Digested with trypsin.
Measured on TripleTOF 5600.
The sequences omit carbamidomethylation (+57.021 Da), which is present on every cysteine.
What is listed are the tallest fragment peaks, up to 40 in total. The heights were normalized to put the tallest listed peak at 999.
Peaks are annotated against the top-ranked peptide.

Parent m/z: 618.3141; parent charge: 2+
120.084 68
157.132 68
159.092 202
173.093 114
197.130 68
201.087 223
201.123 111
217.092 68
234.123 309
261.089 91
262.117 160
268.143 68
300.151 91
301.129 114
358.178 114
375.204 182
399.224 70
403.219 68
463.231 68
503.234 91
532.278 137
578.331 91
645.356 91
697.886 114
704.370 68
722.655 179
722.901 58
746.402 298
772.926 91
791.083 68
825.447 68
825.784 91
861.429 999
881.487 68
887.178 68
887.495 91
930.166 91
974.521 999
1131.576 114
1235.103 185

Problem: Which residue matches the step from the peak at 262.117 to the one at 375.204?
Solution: Here the gap is 113.087, a match for leucine or isoleucine (L/I) with its residue mass of 113.084.

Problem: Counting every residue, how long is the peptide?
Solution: 10 residues long.

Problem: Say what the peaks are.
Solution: 532.278 y4+, 645.356 y5+, 746.402 y6+, 861.429 y7+, 974.521 y8+, 262.117 b2+, 375.204 b3+, 704.370 b6+, 358.178 b3-NH3+, 234.123 a2+, 120.084 F immonium

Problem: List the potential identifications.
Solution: {"NFLDTLEIDR": "99%"}

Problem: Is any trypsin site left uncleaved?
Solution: It has none.